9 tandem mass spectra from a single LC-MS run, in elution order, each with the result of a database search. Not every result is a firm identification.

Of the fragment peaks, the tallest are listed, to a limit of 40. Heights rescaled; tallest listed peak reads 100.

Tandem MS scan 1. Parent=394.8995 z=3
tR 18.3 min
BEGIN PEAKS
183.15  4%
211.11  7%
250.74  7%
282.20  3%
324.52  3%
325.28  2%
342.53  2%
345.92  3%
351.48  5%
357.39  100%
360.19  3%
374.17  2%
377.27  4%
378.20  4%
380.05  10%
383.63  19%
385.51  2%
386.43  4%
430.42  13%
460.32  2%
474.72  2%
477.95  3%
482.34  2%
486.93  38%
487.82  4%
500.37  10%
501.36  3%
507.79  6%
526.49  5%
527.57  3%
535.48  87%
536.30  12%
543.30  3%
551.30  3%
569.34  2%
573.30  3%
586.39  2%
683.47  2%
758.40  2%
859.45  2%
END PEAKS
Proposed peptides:
1. IPITGSNPK(+57.02)AK | 65%
2. IPITGSNPKAK(+57.02) | 5%
These differ only in where the modification sits.
Fragment assignments, taking the likeliest candidate: 183.15 is a2, 211.11 is b2, 250.74 is y4++, 357.39 is y10+++, 380.05 is y7++, 430.42 is y8++, 486.93 is y9++, 500.37 is y4, 501.36 is y4 M+1, 535.48 is y10++, 569.34 is b6, 758.40 is y7, 859.45 is y8

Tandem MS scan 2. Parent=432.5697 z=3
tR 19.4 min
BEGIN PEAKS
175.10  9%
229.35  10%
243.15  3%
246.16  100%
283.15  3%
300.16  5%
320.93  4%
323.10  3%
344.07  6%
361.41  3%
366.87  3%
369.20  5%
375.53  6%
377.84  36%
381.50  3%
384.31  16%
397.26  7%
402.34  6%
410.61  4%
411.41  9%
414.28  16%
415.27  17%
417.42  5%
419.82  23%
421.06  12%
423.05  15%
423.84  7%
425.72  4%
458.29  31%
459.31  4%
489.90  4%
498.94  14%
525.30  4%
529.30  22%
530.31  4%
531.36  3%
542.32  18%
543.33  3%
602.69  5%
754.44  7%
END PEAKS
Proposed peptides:
1. (+57.02)-NKIEPQAPVDK | 45%
2. NK(+57.02)IEPQAPVDK | 25%
These differ only in where the modification sits.
Fragment assignments, taking the likeliest candidate: 283.15 is b2-NH3, 300.16 is b2, 377.84 is y7++, 384.31 is b6++, 419.82 is b7++, 458.29 is y4, 498.94 is y9++, 525.30 is b4-NH3, 529.30 is y5, 530.31 is y5 M+1, 542.32 is b4, 543.33 is b4 M+1, 754.44 is y7

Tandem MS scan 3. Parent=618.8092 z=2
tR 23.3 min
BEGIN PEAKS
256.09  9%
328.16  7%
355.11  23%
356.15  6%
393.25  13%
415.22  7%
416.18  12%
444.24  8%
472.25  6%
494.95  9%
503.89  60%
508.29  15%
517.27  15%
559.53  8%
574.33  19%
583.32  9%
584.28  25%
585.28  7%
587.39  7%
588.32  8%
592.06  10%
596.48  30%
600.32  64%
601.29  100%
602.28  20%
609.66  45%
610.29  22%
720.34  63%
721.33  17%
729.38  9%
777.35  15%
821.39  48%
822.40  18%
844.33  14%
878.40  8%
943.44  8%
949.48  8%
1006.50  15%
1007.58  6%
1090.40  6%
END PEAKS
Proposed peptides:
1. TEK(+57.02)TPDDVFK | 65%
2. (+57.02)-TEKTPDDVFK | 10%
These differ only in where the modification sits.
Fragment assignments, taking the likeliest candidate: 393.25 is y3, 416.18 is b3, 472.25 is b8++, 494.95 is y8-H2O++, 503.89 is y8++, 508.29 is y4, 517.27 is b4, 609.66 is prec-H2O++, 720.34 is y6, 721.33 is y6 M+1, 729.38 is b6, 821.39 is y7, 822.40 is y7 M+1, 844.33 is b7, 943.44 is b8, 1006.50 is y8, 1007.58 is y8 M+1, 1090.40 is b9

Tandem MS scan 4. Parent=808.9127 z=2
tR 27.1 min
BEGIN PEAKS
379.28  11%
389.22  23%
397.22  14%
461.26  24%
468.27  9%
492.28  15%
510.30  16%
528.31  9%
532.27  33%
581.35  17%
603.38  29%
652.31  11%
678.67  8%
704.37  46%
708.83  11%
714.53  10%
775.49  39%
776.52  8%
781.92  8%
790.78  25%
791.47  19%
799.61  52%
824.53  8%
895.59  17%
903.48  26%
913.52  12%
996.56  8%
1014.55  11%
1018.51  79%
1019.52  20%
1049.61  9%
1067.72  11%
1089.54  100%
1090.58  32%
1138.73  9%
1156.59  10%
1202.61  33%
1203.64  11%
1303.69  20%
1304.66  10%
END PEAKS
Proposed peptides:
1. Q(+0.98)ALTLADQATAAGDAAK | 99%
Fragment assignments: 379.28 is y9-H2O++, 397.22 is b4-H2O, 461.26 is y5, 510.30 is b5-H2O, 528.31 is b5, 532.27 is y6, 581.35 is b6-H2O, 603.38 is y7, 652.31 is y14++, 704.37 is y8, 708.83 is y15++, 714.53 is b7, 775.49 is y9, 776.52 is y9 M+1, 799.61 is prec-H2O++, 824.53 is b8-H2O, 903.48 is y10, 913.52 is b9, 996.56 is b10-H2O, 1014.55 is b10, 1018.51 is y11, 1019.52 is y11 M+1, 1089.54 is y12, 1090.58 is y12 M+1, 1156.59 is b12, 1202.61 is y13, 1203.64 is y13 M+1, 1303.69 is y14, 1304.66 is y14 M+1

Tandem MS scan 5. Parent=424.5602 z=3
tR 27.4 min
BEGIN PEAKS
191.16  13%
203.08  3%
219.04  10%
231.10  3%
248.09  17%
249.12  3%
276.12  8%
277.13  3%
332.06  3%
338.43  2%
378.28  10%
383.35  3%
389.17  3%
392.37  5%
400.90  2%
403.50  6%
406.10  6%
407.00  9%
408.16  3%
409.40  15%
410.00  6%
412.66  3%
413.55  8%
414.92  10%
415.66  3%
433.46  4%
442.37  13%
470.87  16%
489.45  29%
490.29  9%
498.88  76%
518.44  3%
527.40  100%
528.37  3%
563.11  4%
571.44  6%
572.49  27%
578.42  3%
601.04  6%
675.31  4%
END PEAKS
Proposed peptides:
1. (+57.02)-AFIAHSVWQR | 50%
2. AFIAH(+57.02)SVWQR | 15%
These differ only in where the modification sits.
Fragment assignments, taking the likeliest candidate: 248.09 is a2, 276.12 is b2, 389.17 is b3, 392.37 is b7++, 407.00 is y6++, 442.37 is y7++, 489.45 is y3, 490.29 is y3 M+1, 498.88 is y8++, 572.49 is y9++, 675.31 is y5

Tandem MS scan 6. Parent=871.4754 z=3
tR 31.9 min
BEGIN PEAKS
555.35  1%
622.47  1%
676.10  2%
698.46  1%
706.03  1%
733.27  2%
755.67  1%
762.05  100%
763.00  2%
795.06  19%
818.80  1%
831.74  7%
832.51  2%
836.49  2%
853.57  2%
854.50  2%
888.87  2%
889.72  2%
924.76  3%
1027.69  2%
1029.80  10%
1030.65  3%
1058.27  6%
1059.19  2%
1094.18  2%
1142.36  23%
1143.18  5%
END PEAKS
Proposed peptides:
1. TEVPAGPLADPVN(+0.98)GQPRPAALTAALGK | 80%
2. TEVPAGPLADPVNGQ(+0.98)PRPAALTAALGK | 5%
These differ only in where the modification sits.
Fragment assignments, taking the likeliest candidate: 676.10 is y14++, 762.05 is y24+++, 795.06 is y25+++, 831.74 is y17++, 924.76 is y19++, 1029.80 is y21++, 1058.27 is y22++, 1142.36 is y24++

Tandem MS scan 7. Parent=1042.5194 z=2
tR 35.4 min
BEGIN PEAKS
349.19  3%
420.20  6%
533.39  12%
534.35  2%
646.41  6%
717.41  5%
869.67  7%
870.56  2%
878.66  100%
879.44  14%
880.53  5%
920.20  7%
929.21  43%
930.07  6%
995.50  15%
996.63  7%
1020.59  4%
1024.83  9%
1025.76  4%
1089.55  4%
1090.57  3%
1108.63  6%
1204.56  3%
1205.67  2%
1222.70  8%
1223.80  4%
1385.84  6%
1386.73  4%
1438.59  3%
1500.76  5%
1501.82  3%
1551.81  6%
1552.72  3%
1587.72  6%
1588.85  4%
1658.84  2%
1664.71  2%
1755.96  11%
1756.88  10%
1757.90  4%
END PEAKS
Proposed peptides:
1. (+57.02)-GLTPASDYNIDYAILASSR | 65%
Fragment assignments: 349.19 is y3, 420.20 is y4, 533.39 is y5, 534.35 is y5 M+1, 646.41 is y6, 717.41 is y7, 878.66 is y16++, 880.53 is y8, 929.21 is y17++, 995.50 is y9, 996.63 is y9 M+1, 1089.55 is b10, 1108.63 is y10, 1204.56 is b11, 1222.70 is y11, 1223.80 is y11 M+1, 1385.84 is y12, 1386.73 is y12 M+1, 1438.59 is b13, 1500.76 is y13, 1501.82 is y13 M+1, 1551.81 is b14, 1552.72 is b14 M+1, 1587.72 is y14, 1588.85 is y14 M+1, 1658.84 is y15, 1664.71 is b15, 1755.96 is y16, 1756.88 is y16 M+1

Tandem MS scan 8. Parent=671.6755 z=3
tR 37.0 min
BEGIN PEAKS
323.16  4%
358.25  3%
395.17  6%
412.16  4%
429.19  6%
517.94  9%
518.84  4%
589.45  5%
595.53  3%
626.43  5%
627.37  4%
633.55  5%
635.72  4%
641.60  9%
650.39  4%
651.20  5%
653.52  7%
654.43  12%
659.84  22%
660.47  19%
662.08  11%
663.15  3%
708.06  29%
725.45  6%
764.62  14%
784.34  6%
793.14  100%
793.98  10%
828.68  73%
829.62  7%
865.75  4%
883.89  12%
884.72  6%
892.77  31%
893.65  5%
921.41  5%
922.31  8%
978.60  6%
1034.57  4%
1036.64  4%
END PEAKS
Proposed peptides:
1. NN(+0.98)QAGIDFVNTLVNEHVK | 50%
2. N(+0.98)NQAGIDFVNTLVNEHVK | 25%
3. NNQ(+0.98)AGIDFVNTLVNEHVK | 20%
These differ only in where the modification sits.
Fragment assignments, taking the likeliest candidate: 358.25 is b3, 412.16 is b4-NH3, 429.19 is b4, 626.43 is y5, 641.60 is y11-H2O++, 650.39 is y11++, 708.06 is y12++, 725.45 is y6, 764.62 is y13++, 793.14 is y14++, 828.68 is y15++, 892.77 is y16++

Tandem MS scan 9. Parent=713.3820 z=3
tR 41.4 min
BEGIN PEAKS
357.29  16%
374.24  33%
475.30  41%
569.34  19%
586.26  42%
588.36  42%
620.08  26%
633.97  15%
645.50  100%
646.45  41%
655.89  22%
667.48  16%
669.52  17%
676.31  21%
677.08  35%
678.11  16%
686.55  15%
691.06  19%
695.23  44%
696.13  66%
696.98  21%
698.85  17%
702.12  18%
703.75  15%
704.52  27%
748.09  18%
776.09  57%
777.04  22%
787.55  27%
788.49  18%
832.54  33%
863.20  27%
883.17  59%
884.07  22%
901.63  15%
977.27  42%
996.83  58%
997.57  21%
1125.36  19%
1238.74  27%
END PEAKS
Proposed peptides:
1. GQDLGDPE(+14.02)IDALLAAGITQVK | 65%
2. GQDLGDPEID(+14.02)ALLAAGITQVK | 15%
These differ only in where the modification sits.
Fragment assignments, taking the likeliest candidate: 357.29 is y3-NH3, 374.24 is y3, 475.30 is y4, 586.26 is b6, 588.36 is y5, 620.08 is b12++, 645.50 is y6, 646.45 is y6 M+1, 667.48 is b13-H2O++, 676.31 is b13++, 776.09 is b16++, 787.55 is y8, 788.49 is y8 M+1, 832.54 is b17++, 863.20 is y17++, 883.17 is b18++, 977.27 is y19++, 996.83 is b20++, 1238.74 is b12

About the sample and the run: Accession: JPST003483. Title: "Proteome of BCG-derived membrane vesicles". Biological source: Mycobacterium tuberculosis variant bovis BCG. Proteolysis: trypsin. Instrument = LTQ Orbitrap Velos Pro. Expect fragment mass errors of up to 0.5 m/z.